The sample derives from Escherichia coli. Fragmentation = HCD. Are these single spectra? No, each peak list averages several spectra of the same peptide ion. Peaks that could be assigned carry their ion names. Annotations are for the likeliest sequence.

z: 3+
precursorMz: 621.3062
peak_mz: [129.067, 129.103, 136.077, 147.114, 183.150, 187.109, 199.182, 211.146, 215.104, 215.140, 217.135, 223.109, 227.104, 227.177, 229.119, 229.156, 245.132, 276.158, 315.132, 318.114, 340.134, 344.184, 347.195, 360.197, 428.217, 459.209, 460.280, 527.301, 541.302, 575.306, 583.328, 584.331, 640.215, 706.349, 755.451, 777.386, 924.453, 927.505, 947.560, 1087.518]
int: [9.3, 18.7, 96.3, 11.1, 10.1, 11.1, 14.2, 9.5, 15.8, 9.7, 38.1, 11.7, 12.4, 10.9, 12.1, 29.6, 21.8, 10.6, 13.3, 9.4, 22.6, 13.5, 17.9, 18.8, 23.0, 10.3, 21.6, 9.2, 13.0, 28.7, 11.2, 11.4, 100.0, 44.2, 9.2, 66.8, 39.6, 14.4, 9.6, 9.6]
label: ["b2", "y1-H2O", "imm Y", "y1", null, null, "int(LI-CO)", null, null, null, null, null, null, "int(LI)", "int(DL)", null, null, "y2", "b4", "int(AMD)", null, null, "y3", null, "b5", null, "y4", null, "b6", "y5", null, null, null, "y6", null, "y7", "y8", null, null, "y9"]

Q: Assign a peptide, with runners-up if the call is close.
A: AGADLIFSYFAMDLAEK (prob. 99%)

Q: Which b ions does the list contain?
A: b2, b4, b5 and b6.

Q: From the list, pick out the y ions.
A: y1, y2, y3, y4, y5, y6, y7, y8 and y9.